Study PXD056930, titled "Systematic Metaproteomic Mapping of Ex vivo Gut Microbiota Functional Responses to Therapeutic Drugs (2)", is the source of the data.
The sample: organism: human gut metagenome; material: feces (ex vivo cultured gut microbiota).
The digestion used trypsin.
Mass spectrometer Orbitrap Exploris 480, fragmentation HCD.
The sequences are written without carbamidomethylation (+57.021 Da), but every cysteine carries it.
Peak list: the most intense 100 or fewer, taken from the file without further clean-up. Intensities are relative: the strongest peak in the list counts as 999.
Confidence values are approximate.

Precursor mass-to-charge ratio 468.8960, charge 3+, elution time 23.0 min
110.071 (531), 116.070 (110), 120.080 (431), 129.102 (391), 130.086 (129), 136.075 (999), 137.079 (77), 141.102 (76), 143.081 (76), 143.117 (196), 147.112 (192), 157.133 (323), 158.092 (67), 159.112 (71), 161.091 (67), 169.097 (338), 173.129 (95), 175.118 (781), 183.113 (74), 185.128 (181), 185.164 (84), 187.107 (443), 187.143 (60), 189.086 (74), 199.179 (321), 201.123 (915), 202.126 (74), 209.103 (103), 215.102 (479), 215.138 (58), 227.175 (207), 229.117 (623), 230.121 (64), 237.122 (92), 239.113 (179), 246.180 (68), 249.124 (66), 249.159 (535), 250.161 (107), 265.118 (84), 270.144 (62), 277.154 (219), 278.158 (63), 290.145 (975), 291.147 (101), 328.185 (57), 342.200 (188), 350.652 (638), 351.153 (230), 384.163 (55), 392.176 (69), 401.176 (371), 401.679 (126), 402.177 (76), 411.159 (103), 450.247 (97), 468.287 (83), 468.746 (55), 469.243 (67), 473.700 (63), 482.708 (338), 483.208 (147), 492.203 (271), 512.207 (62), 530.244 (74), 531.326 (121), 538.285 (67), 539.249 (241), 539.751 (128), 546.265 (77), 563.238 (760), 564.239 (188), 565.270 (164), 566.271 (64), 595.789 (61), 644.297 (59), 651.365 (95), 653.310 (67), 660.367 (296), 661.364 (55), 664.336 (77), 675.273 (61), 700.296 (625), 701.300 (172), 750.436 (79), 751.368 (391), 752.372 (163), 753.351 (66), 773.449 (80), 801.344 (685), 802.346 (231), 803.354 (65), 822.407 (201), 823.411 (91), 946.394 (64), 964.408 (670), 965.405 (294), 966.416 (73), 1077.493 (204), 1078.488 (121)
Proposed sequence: VDILYTHASDDR
Certainty: 99%
Elemental formula: C60H93N17O22 | Theoretical neutral mass: 1403.6681 Da | Precursor error: -1.4 ppm | Backbone bonds with an ion: 10 of 11 | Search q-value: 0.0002 | Order taken from the database: S9-D10
Matched peaks: 110.071 [imm(H)]; 136.075 [imm(Y)]; 137.079 [imm(Y) 13C]; 158.092 [y1-NH3]; 175.118 [y1]; 187.107 [a2]; 199.179 [IL-CO internal]; 201.123 [DI-CO internal]; 202.126 [DI-CO internal 13C]; 209.103 [HA internal]; 215.102 [b2]; 227.175 [IL internal]; 229.117 [DI internal]; 230.121 [DI internal 13C]; 237.122 [YT-CO internal]; 239.113 [TH internal]; 249.159 [LY-CO internal]; 250.161 [LY-CO internal 13C]; 265.118 [YT internal]; 277.154 [LY internal]; 278.158 [LY internal 13C]; 290.145 [y2]; 291.147 [y2 13C]; 328.185 [b3]; 342.200 [DIL internal]; 350.652 [y6++]; 351.153 [y6++ 13C]; 384.163 [YTH-H2O internal]; 401.176 [y7++]; 401.679 [y7++ 13C]; 402.177 [YTH internal]; 411.159 [HASD internal]; 473.700 [y8-H2O++]; 482.708 [y8++]; 483.208 [y8++ 13C]; 492.203 [y4]; 530.244 [y9-H2O++]; 539.249 [y9++]; 539.751 [y9++ 13C]; 563.238 [y5]; 564.239 [y5 13C]; 595.789 [y10++]; 644.297 [y11-H2O++]; 653.310 [y11++]; 700.296 [y6]; 701.300 [y6 13C]; 801.344 [y7]; 802.346 [y7 13C]; 803.354 [y7 13C2]; 946.394 [y8-H2O]; 964.408 [y8]; 965.405 [y8 13C]; 966.416 [y8 13C2]; 1077.493 [y9]; 1078.488 [y9 13C]